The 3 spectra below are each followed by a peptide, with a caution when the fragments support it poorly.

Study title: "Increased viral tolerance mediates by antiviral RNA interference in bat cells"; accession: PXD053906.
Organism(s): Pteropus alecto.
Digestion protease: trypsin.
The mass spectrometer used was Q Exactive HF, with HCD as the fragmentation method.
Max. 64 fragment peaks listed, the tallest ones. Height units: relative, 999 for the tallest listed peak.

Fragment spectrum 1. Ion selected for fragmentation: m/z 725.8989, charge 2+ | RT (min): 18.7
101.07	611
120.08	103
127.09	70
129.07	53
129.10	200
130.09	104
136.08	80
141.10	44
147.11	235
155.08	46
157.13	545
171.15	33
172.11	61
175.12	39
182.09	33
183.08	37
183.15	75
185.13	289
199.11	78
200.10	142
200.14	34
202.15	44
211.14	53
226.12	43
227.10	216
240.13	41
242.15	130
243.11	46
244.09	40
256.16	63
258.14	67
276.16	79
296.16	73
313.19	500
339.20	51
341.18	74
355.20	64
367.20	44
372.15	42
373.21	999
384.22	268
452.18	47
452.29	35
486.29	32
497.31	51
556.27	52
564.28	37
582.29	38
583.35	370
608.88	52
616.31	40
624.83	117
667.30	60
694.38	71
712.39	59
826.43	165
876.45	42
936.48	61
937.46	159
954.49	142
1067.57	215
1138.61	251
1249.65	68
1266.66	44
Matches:
- ALQALQNEPLPEK	80%
- ALQALQNEPIPEK	15%
The I/L forms fit the peaks equally well.
Peak labels under the best match: 101.07 [imm. Q], 129.10 [y1-H2O+], 130.09 [y1-NH3+], 147.11 [y1+], 157.13 [a2+], 172.11 [int(QA-CO)], 183.15 [int(PL-CO)], 185.13 [b2+], 199.11 [int(EP-CO)], 200.10 [int(QA)], 211.14 [int(PL)], 227.10 [int(EP)], 242.15 [int(LQ)], 243.11 [int(QN)], 244.09 [int(NE)], 258.14 [y2-H2O+], 276.16 [y2+], 296.16 [b3-NH3+], 313.19 [b3+], 355.20 [y3-H2O+], 367.20 [b4-NH3+], 372.15 [int(QNE)], 373.21 [y3+], 384.22 [b4+], 486.29 [y4+], 497.31 [b5+], 583.35 [y5+], 624.83 [y11-H2O++], 694.38 [y6-H2O+], 712.39 [y6+], 826.43 [y7+], 936.48 [y8-H2O+], 937.46 [y8-NH3+], 954.49 [y8+], 1067.57 [y9+], 1138.61 [y10+], 1249.65 [y11-NH3+], 1266.66 [y11+]

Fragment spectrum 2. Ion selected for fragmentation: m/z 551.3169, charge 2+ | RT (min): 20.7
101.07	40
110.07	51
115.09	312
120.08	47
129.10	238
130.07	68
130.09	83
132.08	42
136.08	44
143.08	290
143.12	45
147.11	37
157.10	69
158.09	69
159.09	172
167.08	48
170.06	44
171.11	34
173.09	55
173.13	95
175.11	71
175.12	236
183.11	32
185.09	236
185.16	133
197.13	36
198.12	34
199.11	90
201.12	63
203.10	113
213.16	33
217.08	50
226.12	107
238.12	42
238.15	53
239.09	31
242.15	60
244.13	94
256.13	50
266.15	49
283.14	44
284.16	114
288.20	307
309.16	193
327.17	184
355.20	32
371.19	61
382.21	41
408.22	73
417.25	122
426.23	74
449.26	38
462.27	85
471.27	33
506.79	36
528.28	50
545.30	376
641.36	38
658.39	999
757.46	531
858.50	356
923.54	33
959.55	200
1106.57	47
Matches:
- AATTVLQELR	99%
Peak labels: 101.07 [imm. Q], 115.09 [a2+], 143.08 [b2+], 158.09 [y1-NH3+], 173.09 [int(AT)], 173.13 [int(TV-CO)], 175.11 [int(TT-CO)], 175.12 [y1+], 183.11 [int(TV-H2O)], 185.09 [int(TT-H2O)], 185.16 [int(VL-CO)], 201.12 [int(TV)], 203.10 [int(TT)], 213.16 [int(VL)], 226.12 [b3-H2O+], 242.15 [int(LQ)], 244.13 [b3+], 288.20 [y2+], 327.17 [b4-H2O+], 371.19 [int(LQE)], 417.25 [y3+], 426.23 [b5-H2O+], 471.27 [y8-H2O++], 506.79 [y9-H2O++], 528.28 [y4-NH3+], 545.30 [y4+], 641.36 [y5-NH3+], 658.39 [y5+], 757.46 [y6+], 858.50 [y7+], 959.55 [y8+]

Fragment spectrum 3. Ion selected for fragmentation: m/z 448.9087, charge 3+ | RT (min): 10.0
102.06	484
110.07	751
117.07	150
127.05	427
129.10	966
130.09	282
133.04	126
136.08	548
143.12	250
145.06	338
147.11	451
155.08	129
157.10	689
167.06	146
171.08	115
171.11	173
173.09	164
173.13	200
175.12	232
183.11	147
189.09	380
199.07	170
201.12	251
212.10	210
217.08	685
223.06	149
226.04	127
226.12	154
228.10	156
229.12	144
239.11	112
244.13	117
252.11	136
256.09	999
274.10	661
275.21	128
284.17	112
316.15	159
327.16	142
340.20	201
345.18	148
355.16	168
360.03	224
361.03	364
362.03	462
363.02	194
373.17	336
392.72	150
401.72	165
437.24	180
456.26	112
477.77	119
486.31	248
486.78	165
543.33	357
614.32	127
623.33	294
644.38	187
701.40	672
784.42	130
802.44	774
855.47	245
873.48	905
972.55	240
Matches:
- VGSEVATGTGPNKK	99%
Peak labels: 102.06 [imm. E], 117.07 [int(GS-CO)], 127.05 [int(GS-H2O)], 129.10 [a2+], 130.09 [y1-NH3+], 143.12 [int(VA-CO)], 145.06 [int(GS)], 147.11 [y1+], 155.08 [int(GP)], 157.10 [b2+], 171.11 [int(VA)], 173.09 [int(AT)], 189.09 [int(SE-CO)], 199.07 [int(SE-H2O)], 201.12 [int(EV-CO)], 212.10 [int(PN)], 217.08 [int(SE)], 226.12 [b3-H2O+], 229.12 [int(EV)], 244.13 [b3+], 256.09 [int(GSE-H2O)], 274.10 [int(GSE)], 275.21 [y2+], 316.15 [int(SEV)], 340.20 [int(PNK)], 345.18 [a4+], 355.16 [b4-H2O+], 373.17 [b4+], 392.72 [y8-H2O++], 401.72 [y8++], 437.24 [y9++], 486.31 [y4+], 486.78 [y10++], 543.33 [y5+], 614.32 [y13-H2O++], 623.33 [y13++], 644.38 [y6+], 701.40 [y7+], 802.44 [y8+], 855.47 [y9-H2O+], 873.48 [y9+], 972.55 [y10+]